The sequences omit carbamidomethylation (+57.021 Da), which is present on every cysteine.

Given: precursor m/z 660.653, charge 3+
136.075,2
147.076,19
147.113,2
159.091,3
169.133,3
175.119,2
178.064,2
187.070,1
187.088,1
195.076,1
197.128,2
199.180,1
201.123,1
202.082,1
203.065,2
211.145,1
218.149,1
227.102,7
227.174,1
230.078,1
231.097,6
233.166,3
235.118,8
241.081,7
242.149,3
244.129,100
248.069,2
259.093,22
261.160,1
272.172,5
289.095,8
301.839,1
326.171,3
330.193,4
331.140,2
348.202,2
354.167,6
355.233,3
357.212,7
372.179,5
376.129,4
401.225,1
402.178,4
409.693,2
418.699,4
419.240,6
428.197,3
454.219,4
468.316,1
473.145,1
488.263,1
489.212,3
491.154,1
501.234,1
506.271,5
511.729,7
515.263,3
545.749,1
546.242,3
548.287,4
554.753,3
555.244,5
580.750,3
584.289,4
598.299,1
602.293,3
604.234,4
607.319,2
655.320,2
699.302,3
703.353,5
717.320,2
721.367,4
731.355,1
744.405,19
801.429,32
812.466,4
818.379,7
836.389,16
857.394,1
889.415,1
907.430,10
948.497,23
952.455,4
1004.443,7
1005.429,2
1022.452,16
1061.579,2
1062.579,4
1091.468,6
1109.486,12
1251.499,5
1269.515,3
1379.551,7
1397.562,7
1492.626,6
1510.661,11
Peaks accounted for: 147.076 -> y(1); 244.129 -> y(2); 357.212 -> y(3); 235.118 -> b(2); 348.202 -> b(3); 419.240 -> b(4); 506.271 -> b(5); 607.319 -> b(6); 721.367 -> b(7); 836.389 -> b(8); 418.699 -> b(8)²⁺; 907.430 -> b(9); 454.219 -> b(9)²⁺; 1022.452 -> b(10); 511.729 -> b(10)²⁺; 1109.486 -> b(11); 555.244 -> b(11)²⁺; 1269.515 -> b(12); 1397.562 -> b(13); 1510.661 -> b(14); 227.102 -> y(2)-NH3; 330.193 -> b(3)-H2O; 401.225 -> b(4)-H2O; 488.263 -> b(5)-H2O; 703.353 -> b(7)-H2O; 818.379 -> b(8)-H2O; 409.693 -> b(8)-H2O²⁺; 889.415 -> b(9)-H2O; 1004.443 -> b(10)-H2O; 1005.429 -> b(10)-NH3; 1091.468 -> b(11)-H2O; 546.242 -> b(11)-H2O²⁺; 1251.499 -> b(12)-H2O; 1379.551 -> b(13)-H2O; 187.070 -> internal-DA; 199.180 -> internal-LI-CO; 202.082 -> internal-ND-CO; 203.065 -> internal-DS; 211.145 -> internal-PL; 227.174 -> internal-LI; 230.078 -> internal-ND; 242.149 -> internal-QL; 248.069 -> internal-SC; 289.095 -> internal-CQ; 355.233 -> internal-QLI; 376.129 -> internal-SCQ; 402.178 -> internal-CQL; 468.316 -> internal-QLII; 489.212 -> internal-SCQL; 491.154 -> internal-DSCQ; 515.263 -> internal-CQLI
Best hit: HPLASTNDADSCQLIIPQ
Estimated confidence: 99%
Calculated mass: 1978.9418 Da; Bond coverage: 16 of 17; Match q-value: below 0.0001; Measured neutral mass: 1978.937 Da; Cleavage: one end was not made by the enzyme; Residues the ladder does not order: H1-P2

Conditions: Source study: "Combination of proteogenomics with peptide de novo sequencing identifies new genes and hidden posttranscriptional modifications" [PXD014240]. In terms of species, the sample is from Sordaria macrospora. The sample: strain: R19027 (wild type); genotype: wild type; genome: PRJNA391581; material: mycelium; time: 7 days; medium: BMM liquid medium; method: trypsin digestion, pH 8. Proteins were cut into peptides with trypsin.